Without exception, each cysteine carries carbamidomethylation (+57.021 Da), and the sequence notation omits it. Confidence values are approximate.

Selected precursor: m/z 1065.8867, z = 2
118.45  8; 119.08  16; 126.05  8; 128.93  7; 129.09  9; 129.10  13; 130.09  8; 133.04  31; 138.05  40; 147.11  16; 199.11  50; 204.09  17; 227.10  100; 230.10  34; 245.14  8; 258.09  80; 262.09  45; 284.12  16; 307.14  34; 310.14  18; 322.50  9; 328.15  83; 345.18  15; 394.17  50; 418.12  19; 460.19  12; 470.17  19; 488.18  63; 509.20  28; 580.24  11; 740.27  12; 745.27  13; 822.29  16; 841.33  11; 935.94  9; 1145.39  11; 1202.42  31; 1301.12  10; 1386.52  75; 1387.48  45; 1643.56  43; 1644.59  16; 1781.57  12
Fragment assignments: y1 +K = 147.11; y2 +C = 307.14; y3 +S = 394.17; y4 +D = 509.20; y5 +A = 580.24; y6 +C = 740.27; y7 +T = 841.33; y10 +GSC = 1145.39; y11 +G = 1202.42; y13 +PS = 1386.52; y15 +PC = 1643.56; y15++ = 822.29; b2 +PE = 227.10; b3 +T = 328.15; b4 +C = 488.18; b6 +PC = 745.27; y1-H2O = 129.10; y1-NH3 = 130.09; b3-H2O = 310.14; b4-H2O = 470.17; a2 = 199.11; a4 = 460.19; int(CP-CO) = 230.10; int(CP) = 258.09; int(TC) = 262.09; int(CPC) = 418.12; C(cam) immonium = 133.04
Peptide matches:
1. PETCPCPSGGSCTCADSCK (confidence 0.99)
Modified residues: only the fixed ones; Monoisotopic mass: 2129.7581 Da; Error: +0.4 ppm; Bond coverage: 13 of 18; Protein match: Metallothionein-3 (MT3, P25713); Residues: 3-21; Organism: Homo sapiens; Order not shown by the fragments: P1-E2, P5-C6, P7-S8, G10-C12

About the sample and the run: The analysed material came from Homo sapiens. Conditions of this sample: run type: fraction series; material: post-mortem brain tissue; clinical group: dementia; fraction: ERLIC fraction 13. Fragmentation method: HCD.